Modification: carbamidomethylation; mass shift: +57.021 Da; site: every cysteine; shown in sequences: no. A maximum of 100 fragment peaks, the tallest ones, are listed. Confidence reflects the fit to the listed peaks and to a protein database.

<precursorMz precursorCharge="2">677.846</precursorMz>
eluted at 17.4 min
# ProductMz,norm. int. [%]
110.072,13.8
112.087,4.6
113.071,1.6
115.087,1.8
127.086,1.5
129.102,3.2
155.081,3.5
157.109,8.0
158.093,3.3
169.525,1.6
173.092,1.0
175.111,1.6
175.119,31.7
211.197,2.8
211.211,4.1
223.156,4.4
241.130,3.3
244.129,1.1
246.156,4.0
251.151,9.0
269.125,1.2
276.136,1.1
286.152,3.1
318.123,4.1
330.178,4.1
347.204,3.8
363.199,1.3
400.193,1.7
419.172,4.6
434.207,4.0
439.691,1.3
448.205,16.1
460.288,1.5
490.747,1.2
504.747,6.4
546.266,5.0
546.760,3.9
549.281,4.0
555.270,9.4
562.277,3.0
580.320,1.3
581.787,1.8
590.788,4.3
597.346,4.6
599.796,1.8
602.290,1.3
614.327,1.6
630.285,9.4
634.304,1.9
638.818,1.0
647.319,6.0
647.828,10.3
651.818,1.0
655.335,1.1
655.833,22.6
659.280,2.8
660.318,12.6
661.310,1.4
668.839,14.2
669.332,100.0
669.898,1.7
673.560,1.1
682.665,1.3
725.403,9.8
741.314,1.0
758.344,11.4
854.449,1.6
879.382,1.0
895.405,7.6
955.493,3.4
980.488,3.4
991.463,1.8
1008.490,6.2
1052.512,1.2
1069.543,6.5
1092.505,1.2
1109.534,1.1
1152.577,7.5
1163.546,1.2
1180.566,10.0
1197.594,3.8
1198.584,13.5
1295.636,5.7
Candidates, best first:
1. RENTQ[Deamidated]QHITAR (confident, 99%)
Modified residues: deamidation on Q5 | Molecular formula: C54H91N21O20 | Monoisotopic mass: 1353.6749 Da | Intensity explained: 75% | Cleavages seen: 10 of 10 | Residues the ladder does not order: none
Ion assignments: 110.072: immonium H, 112.087: immonium R-NH3, 155.081: int TA-H2O, 157.109: y1-H2O, 158.093: y1-NH3, 173.092: int TA, 175.119: y1, 223.156: int HI-CO, 246.156: y2, 251.151: int HI, 269.125: b2-NH3, 286.152: b2, 330.178: y3-NH3, 347.204: y3, 400.193: b3, 439.691: b7-NH3²⁺, 448.205: b7²⁺, 460.288: y4, 504.747: b8²⁺, 546.266: b9-H2O²⁺, 546.760: b9-NH3²⁺, 555.270: b9²⁺, 580.320: y5-NH3, 581.787: b10-H2O²⁺, 590.788: b10²⁺, 597.346: y5, 599.796: y10²⁺, 602.290: a5, 630.285: b5, 668.839: prec-H2O²⁺, 669.332: prec-NH3²⁺, 725.403: y6, 741.314: b6-NH3, 758.344: b6, 854.449: y7, 895.405: b7, 955.493: y8, 980.488: a8, 991.463: b8-NH3, 1008.490: b8, 1052.512: y9-NH3, 1069.543: y9, 1092.505: b9-NH3, 1109.534: b9, 1152.577: a10, 1163.546: b10-NH3, 1180.566: b10, 1198.584: y10

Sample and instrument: Organism(s): Homo sapiens. Experimental condition: material: stimulated saliva; extract: LysC and trypsin digest; method: nano-LC C18 reversed phase, Q Exactive HF, top12 DDA HCD. Proteolysis: trypsin. Fragmentation: HCD.